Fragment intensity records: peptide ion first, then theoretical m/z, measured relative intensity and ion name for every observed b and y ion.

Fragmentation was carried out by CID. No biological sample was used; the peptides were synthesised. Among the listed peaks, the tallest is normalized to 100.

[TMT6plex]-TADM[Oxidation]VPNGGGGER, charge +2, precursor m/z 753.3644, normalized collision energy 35
517.2819 100 b3
664.3173 12 b4
743.3431 25 y8
989.4469 50 y10

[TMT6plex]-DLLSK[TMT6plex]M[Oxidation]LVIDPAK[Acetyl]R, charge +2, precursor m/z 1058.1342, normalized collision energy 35
345.1971 1 b1
458.2812 1 b2
513.3143 100 y4
571.3653 3 b3
628.3413 5 y5
741.4254 4 y6
772.9552 2 y11^2
801.9807 1 b10^2
829.4973 1 y12^2
840.4938 2 y7
886.0256 18 b12^2
953.5778 1 y8
971.0784 2 b13^2
1015.6552 3 b5
1100.6133 1 y9
1162.6906 1 b6
1275.7747 1 b7
1374.8431 4 b8
1487.9271 4 b9
1544.9032 1 y11
1602.9541 62 b10
1941.1495 1 b13

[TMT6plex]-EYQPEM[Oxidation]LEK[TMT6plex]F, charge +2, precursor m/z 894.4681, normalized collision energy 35
359.2128 29 b1
522.2761 29 b2
523.3442 29 y2
650.3347 100 b3
747.3875 14 b4
765.4708 14 y4
811.9286 43 b9^2
876.4301 43 b5
1138.6016 71 y7
1265.5922 14 b8

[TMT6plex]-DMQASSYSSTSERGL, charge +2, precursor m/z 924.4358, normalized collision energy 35
345.1971 62 b1
474.2671 11 y4
476.2376 20 b2
500.2407 2 y9^2
561.2991 9 y5
587.2728 2 y11^2
604.2962 59 b3
662.3468 11 y6
675.3333 39 b4
686.8206 3 y13^2
749.3788 20 y7
752.3408 16 y14^2
762.3654 38 b5
830.3777 100 b13^2
836.4108 36 y8
849.3974 31 b6
858.8885 56 b14^2
999.4742 16 y9
1012.4607 23 b7
1086.5062 36 y10
1099.4928 22 b8
1173.5382 53 y11
1186.5248 17 b9
1244.5753 48 y12
1287.5724 11 b10
1372.6339 28 y13
1374.6045 8 b11
1503.6471 72 b12

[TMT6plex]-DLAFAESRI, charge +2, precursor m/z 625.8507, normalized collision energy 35
252.6425 2 y4^2
288.2030 4 y2
345.1971 22 b1
361.6952 3 y6^2
375.2350 62 y3
397.2138 11 y7^2
458.2812 18 b2
504.2776 7 y4
529.3184 23 b3
560.3034 65 b8^2
575.3148 29 y5
676.3867 24 b4
722.3832 14 y6
747.4238 33 b5
793.4203 23 y7
876.4664 100 b6
906.5043 19 y8
963.4985 9 b7